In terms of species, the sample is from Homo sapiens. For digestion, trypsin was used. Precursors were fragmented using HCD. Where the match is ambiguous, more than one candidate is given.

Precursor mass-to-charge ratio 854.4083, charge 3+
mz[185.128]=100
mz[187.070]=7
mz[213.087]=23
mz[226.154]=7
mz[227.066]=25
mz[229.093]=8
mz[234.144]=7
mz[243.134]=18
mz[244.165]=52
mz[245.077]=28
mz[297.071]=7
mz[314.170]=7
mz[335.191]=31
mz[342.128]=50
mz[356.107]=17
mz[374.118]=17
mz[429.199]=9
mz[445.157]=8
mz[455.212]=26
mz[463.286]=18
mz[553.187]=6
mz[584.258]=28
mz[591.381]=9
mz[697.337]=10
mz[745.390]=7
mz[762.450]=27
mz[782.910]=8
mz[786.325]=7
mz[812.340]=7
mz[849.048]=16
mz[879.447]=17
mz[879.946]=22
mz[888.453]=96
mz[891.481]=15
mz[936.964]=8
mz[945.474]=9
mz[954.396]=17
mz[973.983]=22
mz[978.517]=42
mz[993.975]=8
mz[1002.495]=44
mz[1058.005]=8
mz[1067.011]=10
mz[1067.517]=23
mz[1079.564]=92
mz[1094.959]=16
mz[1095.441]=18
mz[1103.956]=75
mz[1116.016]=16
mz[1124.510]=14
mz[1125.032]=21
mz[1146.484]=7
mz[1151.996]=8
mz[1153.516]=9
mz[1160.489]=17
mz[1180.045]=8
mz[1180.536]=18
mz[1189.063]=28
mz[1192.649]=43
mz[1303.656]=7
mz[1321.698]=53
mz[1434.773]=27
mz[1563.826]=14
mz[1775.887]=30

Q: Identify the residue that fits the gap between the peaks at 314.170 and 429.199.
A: Taking the difference yields 115.029, in agreement with aspartate (D), residue mass 115.027.

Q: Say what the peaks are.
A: 185.128 [b2], 187.070 [internal EG], 213.087 [internal PD], 227.066 [internal ED-H2O], 229.093 [internal GGN], 234.144 [y2], 243.134 [internal IE], 245.077 [internal ED], 314.170 [b3], 335.191 [y3], 342.128 [internal PDE], 356.107 [internal EDE-H2O], 374.118 [internal EDE], 429.199 [b4], 455.212 [internal PDEI], 463.286 [y4], 584.258 [internal PDEIE], 591.381 [y5], 697.337 [internal PDEIEI], 762.450 [y7], 786.325 [b8], 879.447 [y16-H2O(2+)], 879.946 [y16-NH3(2+)], 888.453 [y16(2+)], 891.481 [y8], 936.964 [y17-NH3(2+)], 945.474 [y17(2+)], 973.983 [y18(2+)], 978.517 [y9], 993.975 [y19-NH3(2+)], 1002.495 [y19(2+)], 1058.005 [y20-H2O(2+)], 1067.011 [y20(2+)], 1067.517 [y20(2+) M+1], 1079.564 [y10], 1116.016 [y21-NH3(2+)], 1180.045 [y22-H2O(2+)], 1180.536 [y22-NH3(2+)], 1192.649 [y11], 1321.698 [y12], 1434.773 [y13], 1563.826 [y14], 1775.887 [y16]

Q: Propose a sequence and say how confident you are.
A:
#1 AIEDEGGNPDEIEITSEGNKKTSK | 99%

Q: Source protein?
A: Scaffold attachment factor B1 (SAFB, Q15424), residues 64 to 87.

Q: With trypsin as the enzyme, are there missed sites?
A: Yes: after K20 and K21 (2 in all).